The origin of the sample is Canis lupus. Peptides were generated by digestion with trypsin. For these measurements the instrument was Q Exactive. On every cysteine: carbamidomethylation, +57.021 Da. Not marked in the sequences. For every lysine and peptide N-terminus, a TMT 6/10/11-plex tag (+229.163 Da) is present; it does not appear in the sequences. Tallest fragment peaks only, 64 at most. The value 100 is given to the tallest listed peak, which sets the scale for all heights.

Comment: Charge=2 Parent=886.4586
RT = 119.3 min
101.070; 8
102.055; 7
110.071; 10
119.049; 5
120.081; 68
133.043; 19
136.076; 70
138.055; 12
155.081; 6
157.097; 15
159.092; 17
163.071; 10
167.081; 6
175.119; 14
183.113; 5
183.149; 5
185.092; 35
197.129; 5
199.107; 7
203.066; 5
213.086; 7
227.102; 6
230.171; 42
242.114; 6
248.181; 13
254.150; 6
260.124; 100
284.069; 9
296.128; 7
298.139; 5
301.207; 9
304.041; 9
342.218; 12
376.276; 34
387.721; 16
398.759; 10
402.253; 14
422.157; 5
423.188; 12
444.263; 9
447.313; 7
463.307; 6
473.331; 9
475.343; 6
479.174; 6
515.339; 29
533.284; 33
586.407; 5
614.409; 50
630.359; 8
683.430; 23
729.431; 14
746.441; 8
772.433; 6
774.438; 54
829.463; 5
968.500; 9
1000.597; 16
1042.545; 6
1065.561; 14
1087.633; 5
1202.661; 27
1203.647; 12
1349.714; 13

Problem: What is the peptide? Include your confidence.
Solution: ATLVCLISDFYPSG
Confidence in the match: almost certain
Next best: none

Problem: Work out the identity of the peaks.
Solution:
| m/z | ion |
|---|---|
| 260.124 | y3 |
| 136.076 | imm(Y) |
| 120.081 | imm(F) |
| 774.438 | b5 |
| 614.409 | b4 |
| 230.171 | cleaved tag |
| 185.092 | int. PS |
| 515.339 | b3 |
| 1202.661 | b9 |
| 133.043 | imm(C(cam)) |
| 1000.597 | b7 |
| 157.097 | int. PS-28 |
| 402.253 | b2 |
| 423.188 | y4 |
| 163.071 | y2 |
| 301.207 | b1 |
| 746.441 | a5 |
| 242.114 | y3-18 |
| 167.081 | int. PS-18 |
| 203.066 | int. SD |
| 1087.633 | b8 |